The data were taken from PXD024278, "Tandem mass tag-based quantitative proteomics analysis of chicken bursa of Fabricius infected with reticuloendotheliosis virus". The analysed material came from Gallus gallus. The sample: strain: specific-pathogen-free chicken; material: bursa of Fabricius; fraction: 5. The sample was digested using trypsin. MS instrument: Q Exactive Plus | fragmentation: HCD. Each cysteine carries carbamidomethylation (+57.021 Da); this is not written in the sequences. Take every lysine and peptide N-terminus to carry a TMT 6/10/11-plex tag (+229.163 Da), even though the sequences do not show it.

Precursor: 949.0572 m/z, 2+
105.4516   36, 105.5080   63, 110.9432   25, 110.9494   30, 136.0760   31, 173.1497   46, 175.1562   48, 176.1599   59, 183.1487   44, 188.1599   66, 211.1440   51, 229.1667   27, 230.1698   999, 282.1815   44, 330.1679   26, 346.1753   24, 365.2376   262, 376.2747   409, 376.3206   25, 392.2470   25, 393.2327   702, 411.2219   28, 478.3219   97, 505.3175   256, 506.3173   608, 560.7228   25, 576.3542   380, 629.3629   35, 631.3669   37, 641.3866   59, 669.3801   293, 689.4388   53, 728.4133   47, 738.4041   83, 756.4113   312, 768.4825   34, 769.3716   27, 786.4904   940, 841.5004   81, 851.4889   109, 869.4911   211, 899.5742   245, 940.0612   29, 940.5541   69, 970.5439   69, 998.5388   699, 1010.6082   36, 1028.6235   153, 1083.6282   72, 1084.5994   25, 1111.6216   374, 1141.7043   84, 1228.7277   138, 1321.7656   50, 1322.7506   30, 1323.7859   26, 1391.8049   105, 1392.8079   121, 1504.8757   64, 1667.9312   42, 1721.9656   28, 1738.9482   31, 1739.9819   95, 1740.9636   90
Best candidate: YLYSLELPIAEK
Confidence: high, 99%
Modifications: only the fixed ones
Monoisotopic mass: 1896.1014 Da
Precursor mass error: -0.8 ppm
Intensity explained: 89%
Cleavages seen: 11 of 11
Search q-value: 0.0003
Protein match: Monofunctional C1-tetrahydrofolate synthase, mitochondrial (MTHFD1L, A0A8V0XSP4)
Protein positions: 818-829
Taxon: Gallus gallus
Observed mass: 1896.100 Da
Order taken from the database: none
Labelled peaks:
230.1698 cleaved tag
786.4904 y5
393.2327 b1
998.5388 b6
506.3173 b2
376.2747 y1
576.3542 y3
1111.6216 b7
756.4113 b4
669.3801 b3
365.2376 a1
505.3175 y2
899.5742 y6
869.4911 b5
1028.6235 y7
1228.7277 y9
1392.8079 y10 iso1
851.4889 b5-H2O
1391.8049 y10
478.3219 a2
1141.7043 y8
738.4041 b4-H2O
841.5004 a5
1083.6282 a7
970.5439 a6
1504.8757 y11
641.3866 a3
689.4388 y4
211.1440 LP internal
1321.7656 b9
728.4133 a4
183.1487 LP-CO internal
282.1815 PIA internal
1010.6082 y7-H2O
768.4825 y5-H2O
136.0760 Imm-Y
411.2219 PIAE internal
330.1679 SLE internal